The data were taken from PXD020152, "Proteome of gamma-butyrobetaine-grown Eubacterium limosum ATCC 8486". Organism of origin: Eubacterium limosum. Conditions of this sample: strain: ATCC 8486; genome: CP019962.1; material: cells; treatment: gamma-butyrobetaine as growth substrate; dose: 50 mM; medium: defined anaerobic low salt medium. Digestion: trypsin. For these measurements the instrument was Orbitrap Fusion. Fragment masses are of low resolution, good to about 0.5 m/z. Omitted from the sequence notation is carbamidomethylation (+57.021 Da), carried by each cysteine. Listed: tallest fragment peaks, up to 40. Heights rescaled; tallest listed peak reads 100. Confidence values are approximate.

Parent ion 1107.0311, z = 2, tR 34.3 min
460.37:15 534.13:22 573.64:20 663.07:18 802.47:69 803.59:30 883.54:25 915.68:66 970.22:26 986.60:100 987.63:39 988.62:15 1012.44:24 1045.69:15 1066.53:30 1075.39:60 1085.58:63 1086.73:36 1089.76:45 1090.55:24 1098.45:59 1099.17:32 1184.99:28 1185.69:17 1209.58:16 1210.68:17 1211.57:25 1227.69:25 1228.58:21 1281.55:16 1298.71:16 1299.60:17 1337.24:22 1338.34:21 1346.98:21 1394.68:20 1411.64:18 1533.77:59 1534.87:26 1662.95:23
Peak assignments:
460.37 → y4
573.64 → y5 +L
802.47 → y7 +ND
915.68 → y8 +I
986.60 → y9 +A
1085.58 → y10 +V
1184.99 → y11 +V
1533.77 → y14 +GYE
1662.95 → y15 +E
1227.69 → b11
1298.71 → b12 +A
1411.64 → b13 +I
534.13 → b5-NH3
883.54 → b8-NH3
1012.44 → b9-NH3
1209.58 → b11-H2O
1210.68 → b11-NH3
1281.55 → b12-NH3
1394.68 → b13-NH3
1098.45 → precursor-H2O++
803.59 → y7 isotope
987.63 → y9 isotope
1086.73 → y10 isotope
1228.58 → b11 isotope
1534.87 → y14 isotope
Sequences that fit: {"QM[Oxidation]FGAEGYEVVAINDLTSPR": "90%"}
Modifications: oxidation on M2; Mass error: +0.3 ppm; Share of listed intensity explained: 69%; From protein: Glyceraldehyde-3-phosphate dehydrogenase (gap, A0AAC9QQJ1); Protein positions: 20-39